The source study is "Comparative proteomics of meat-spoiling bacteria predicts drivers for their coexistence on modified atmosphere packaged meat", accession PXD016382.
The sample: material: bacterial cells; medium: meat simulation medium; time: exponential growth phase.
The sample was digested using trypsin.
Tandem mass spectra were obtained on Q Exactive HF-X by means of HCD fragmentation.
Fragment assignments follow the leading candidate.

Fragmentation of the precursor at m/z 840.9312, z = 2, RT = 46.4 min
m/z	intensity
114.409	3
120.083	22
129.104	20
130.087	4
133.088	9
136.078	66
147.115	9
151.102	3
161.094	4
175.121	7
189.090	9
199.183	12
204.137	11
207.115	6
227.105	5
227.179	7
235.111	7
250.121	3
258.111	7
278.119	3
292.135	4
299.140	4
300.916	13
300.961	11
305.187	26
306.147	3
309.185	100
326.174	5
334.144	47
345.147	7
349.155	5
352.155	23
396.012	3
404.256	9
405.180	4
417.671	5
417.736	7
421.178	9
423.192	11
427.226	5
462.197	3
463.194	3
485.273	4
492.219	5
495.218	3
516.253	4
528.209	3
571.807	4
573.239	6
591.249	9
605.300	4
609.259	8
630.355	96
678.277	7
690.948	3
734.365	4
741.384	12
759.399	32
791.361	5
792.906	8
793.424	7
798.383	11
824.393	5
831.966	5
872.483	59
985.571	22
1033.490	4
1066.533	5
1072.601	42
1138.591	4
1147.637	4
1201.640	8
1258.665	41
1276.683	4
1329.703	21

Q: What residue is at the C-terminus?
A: That is lysine (K).

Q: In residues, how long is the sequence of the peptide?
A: 16 amino acid residues.

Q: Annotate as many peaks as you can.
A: y1 (147.115); y2 (204.137); y3 (305.187); y4 (404.256); y6 (630.355); y7 (759.399); y8 (872.483); y9 (985.571); y10 (1072.601); y11 (1201.640); y12 (1258.665); y13 (1329.703); b2 (189.090); b3 (352.155); b4 (423.192); b6 (609.259); y1-18 (129.104); y1-17 (130.087); y7-18 (741.384); b3-18 (334.144); b4-18 (405.180); b6-18 (591.249); b7-18 (678.277); b8-18 (791.361); b10-18 (1033.490); a2 (161.094); int IL-28 (199.183); int YA-28 (207.115); int EP (227.105); int IL (227.179); int YA (235.111); int AGE (258.111); int YAG (292.135); int PEV (326.174); int AGES (345.147); int YAGE (421.178); int PEVT (427.226); immonium Y (136.078)

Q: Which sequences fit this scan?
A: STYAGESILEPEVTGK
Certainty: 99%

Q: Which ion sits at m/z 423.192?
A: The ion observed at m/z 423.192 is b4. It represents the first 4 residues (STYA), charge 1+.

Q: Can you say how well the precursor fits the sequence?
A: From the calculated m/z, 840.9200, an error of +13.3 ppm follows.

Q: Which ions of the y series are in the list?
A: y1, y2, y3, y4, y6, y7, y8, y9, y10, y11, y12 and y13.